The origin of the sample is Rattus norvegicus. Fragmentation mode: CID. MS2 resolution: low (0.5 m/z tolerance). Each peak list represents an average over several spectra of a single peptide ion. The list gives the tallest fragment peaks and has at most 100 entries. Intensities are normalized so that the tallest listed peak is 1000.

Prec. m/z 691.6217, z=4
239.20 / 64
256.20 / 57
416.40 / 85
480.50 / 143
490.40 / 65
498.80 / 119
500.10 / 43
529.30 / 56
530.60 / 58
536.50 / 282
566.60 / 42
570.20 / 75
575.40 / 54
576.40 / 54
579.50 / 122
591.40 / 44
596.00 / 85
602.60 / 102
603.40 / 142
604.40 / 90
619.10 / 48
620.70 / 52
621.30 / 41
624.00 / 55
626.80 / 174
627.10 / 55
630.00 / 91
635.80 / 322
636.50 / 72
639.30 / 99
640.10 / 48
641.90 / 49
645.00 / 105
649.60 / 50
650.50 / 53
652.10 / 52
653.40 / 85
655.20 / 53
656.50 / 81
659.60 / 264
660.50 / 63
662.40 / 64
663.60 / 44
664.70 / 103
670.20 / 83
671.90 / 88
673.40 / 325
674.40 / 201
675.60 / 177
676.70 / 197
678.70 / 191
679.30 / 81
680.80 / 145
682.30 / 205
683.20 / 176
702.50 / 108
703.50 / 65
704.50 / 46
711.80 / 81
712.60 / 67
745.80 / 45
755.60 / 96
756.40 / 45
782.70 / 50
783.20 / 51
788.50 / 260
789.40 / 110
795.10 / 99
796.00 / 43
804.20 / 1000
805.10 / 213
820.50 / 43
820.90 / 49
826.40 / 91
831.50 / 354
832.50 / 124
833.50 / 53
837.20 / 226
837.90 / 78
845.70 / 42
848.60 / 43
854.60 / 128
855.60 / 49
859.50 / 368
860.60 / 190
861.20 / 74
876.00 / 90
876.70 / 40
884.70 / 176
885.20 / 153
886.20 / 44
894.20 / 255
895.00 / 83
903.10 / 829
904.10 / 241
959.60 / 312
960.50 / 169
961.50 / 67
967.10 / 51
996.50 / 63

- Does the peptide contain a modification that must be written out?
  Negative.

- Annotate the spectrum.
  m/z 239.20: b2-NH3
m/z 256.20: b2
m/z 416.40: b7^2
m/z 480.50: b8^2
m/z 490.40: b4
m/z 498.80: y9^2
m/z 579.50: b10^2
m/z 603.40: b5
m/z 635.80: b19^3
m/z 673.40: y6
m/z 702.50: b6
m/z 703.50: b6+i
m/z 711.80: y15^2
m/z 755.60: y16^2
m/z 788.50: y7
m/z 789.40: y7+i
m/z 804.20: y17^2
m/z 831.50: b7
m/z 832.50: b7+i
m/z 854.60: y18^2
m/z 859.50: y8
m/z 860.60: y8+i
m/z 884.70: b18^2
m/z 903.10: y19^2
m/z 959.60: b8
m/z 960.50: b8+i
m/z 967.10: y20^2
m/z 996.50: y9

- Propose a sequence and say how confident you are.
    VRPHIVEKPTPSGPSGGAHADGSQIIR (99%)